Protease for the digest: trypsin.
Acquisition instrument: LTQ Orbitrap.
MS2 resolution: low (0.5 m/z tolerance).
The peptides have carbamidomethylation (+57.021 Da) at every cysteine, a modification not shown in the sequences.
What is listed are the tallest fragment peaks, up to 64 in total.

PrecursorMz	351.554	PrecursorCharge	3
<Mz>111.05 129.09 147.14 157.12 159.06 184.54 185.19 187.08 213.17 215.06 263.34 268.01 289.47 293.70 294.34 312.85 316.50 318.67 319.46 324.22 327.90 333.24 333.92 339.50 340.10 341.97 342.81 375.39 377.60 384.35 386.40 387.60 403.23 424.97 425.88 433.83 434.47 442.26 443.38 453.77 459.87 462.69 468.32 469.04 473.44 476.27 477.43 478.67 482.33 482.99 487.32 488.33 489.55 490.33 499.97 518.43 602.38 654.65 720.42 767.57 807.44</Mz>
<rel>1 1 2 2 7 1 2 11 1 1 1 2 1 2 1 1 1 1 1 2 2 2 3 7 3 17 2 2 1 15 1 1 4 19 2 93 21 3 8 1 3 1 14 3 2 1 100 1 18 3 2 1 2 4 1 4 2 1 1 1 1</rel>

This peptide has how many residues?
9 residues.

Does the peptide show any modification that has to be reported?
The answer is no.

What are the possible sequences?
VSVIEHLKK (prob. 99%)

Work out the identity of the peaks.
159.06: a2; 187.08: b2; 327.90: y5(2+); 375.39: y6-H2O(2+); 384.35: y6(2+); 424.97: y7-H2O(2+); 433.83: y7(2+); 468.32: y8-H2O(2+); 477.43: y8(2+)

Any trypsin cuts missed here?
1, on the C-terminal side of K8.

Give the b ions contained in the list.
b2.

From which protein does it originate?
Os06g0286351 protein (Os06g0286351, C7J3W0), residues 324 to 332 (shared; other genes: 3).

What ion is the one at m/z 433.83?
For m/z 433.83, the assignment is y7(2+): the last 7 residues (VIEHLKK), charge 2+.